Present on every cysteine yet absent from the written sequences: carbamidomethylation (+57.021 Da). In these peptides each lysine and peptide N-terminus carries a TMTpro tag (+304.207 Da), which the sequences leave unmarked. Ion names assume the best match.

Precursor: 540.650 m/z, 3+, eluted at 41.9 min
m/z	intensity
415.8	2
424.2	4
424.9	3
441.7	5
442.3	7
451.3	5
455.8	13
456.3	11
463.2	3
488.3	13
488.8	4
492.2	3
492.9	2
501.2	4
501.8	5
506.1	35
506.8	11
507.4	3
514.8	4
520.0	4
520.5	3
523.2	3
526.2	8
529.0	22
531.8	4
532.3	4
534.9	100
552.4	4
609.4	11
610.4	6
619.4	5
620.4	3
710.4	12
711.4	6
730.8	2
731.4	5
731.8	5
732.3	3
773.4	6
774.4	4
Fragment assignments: 451.3 (y1 +K), 552.4 (y2 +T), 609.4 (y3 +G), 710.4 (y4 +T), 424.2 (y5(2+) +H), 619.4 (b3 +ISN), 773.4 (b5 +PG), 455.8 (b6(2+) +H), 506.1 (b7(2+) +T), 488.3 (b2-NH3), 610.4 (y3 13C), 620.4 (b3 13C), 711.4 (y4 13C)
Best match: ISNPGHTGTK
Match probability: 99%
Next best: n/a
Theoretical neutral mass: 1618.9288 Da
Cleavages seen: 6 of 9
From protein: VCBS repeat-containing protein (KY5_8032c, A0A291QMH7)
Measured neutral mass: 1618.928 Da
Order not fixed by the main ion series: I1-N3, P4-G5

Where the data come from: Species sampled: Streptomyces formicae. Sample details: material: whole-cell biomass; medium: SFM agar; time: 5 days growth. Protease for the digest: trypsin. Instrument: Orbitrap Eclipse, CID. Expect fragment mass errors of up to 0.5 m/z.